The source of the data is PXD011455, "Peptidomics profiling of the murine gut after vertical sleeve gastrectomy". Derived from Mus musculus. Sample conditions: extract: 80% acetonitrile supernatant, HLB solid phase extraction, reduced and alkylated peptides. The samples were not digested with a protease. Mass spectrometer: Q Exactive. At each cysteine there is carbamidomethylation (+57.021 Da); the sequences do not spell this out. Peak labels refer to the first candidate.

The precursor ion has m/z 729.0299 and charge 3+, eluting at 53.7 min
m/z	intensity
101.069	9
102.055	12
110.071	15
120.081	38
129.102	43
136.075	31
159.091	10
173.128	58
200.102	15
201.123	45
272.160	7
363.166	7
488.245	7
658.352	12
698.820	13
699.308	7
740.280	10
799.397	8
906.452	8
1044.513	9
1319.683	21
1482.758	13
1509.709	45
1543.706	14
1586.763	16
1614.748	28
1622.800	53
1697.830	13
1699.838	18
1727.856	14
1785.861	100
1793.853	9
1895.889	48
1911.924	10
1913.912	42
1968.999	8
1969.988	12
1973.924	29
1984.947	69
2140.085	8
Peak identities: y13²⁺ (698.82), y14 +I (1509.71), y15 +L (1622.80), y16 +Y (1785.86), y17 +Q (1913.91), y18 +A (1984.95), b2 +SL (201.12), b3 +A (272.16), y17-H2O (1895.89), b6-H2O (658.35), a2 (173.13), AQ internal (200.10), AQY internal (363.17), imm. E (102.06), imm. Y (136.08)
Call: SLAQYLINARLSSEKGMGCS (0.90)
Modified residues: only the fixed ones
Molecular formula: C91H153N27O31S2
Precursor mass error: +0.5 ppm
Intensity explained: 60%
Backbone bonds with an ion: 6 of 19
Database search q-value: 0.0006
Taxon: Mus musculus
Observed mass: 2184.068 Da